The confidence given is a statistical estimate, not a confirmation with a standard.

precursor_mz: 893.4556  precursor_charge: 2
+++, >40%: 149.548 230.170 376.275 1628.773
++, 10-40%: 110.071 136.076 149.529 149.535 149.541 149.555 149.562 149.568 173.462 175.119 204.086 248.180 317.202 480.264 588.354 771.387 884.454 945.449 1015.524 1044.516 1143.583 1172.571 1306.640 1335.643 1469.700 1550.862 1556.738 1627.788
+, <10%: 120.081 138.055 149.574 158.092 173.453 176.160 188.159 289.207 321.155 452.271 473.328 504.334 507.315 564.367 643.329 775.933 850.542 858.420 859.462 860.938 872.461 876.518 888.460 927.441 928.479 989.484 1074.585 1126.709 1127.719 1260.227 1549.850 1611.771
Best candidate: [+229.1629]-SYYQSSVQYLYR - 0.99
Elemental formula: C80[13C]4H121N18[15N]O24
Calculated mass: 1784.8936 Da
Matched intensity: 43%
Bond coverage: 10 of 11
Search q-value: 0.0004
Source protein: Dynein axonemal assembly factor 5 (DNAAF5, Q86Y56)
Protein positions: 781-792
Organism: Homo sapiens
Observed mass: 1784.897 Da
Stretches of unproven order: L10-Y11
Fragment assignments:
175.119,y1 +R
928.479,y7
1015.524,y8 +S
1143.583,y9 +Q
1306.640,y10 +Y
1469.700,y11 +Y
317.202,b1 +[+229.1629]-S
480.264,b2 +Y
643.329,b3 +Y
771.387,b4 +Q
858.420,b5 +S
945.449,b6 +S
1044.516,b7 +V
1172.571,b8 +Q
1335.643,b9 +Y
1611.771,b11 +LY
158.092,y1-NH3
321.155,y2-NH3
927.441,b6-H2O
289.207,a1
452.271,a2
884.454,p-H2O 2+
136.076,immonium Y
230.170,intact tag

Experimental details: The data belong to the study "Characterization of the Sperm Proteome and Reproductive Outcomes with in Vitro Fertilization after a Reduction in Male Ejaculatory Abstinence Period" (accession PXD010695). The material is from Homo sapiens. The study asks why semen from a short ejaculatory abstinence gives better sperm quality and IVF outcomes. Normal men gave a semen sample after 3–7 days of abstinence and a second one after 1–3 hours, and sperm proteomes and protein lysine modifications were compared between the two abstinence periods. Conditions of this sample: material: sperm from semen; clinical group: normal. Digestion was done with trypsin. The instrument was Orbitrap Fusion, and the fragmentation method was HCD.